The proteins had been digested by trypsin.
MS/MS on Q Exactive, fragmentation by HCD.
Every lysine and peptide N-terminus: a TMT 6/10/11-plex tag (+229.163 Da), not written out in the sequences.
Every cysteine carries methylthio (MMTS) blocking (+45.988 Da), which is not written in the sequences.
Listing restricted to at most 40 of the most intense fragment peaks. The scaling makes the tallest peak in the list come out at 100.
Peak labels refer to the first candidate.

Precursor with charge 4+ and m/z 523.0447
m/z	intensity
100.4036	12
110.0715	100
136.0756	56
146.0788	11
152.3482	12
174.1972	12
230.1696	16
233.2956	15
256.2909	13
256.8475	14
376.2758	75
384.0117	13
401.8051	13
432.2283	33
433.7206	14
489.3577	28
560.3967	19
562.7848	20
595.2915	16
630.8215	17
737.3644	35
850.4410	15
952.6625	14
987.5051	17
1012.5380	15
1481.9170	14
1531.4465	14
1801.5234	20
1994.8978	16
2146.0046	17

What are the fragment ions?
110.0715: imm H
136.0756: imm Y
230.1696: intact tag
376.2758: y1
432.2283: b2
489.3577: y2
560.3967: y3
562.7848: b8++
595.2915: b3
737.3644: b5
850.4410: b6
987.5051: b7

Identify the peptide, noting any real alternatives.
1) SDYAAIHHYLEALK, probability 99%

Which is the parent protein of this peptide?
Interferon induced protein with tetratricopeptide repeats 5 (IFIT5, A0A5F9CKL7), residues 415 to 428.

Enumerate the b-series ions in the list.
b2, b3, b5, b6, b7 and b8.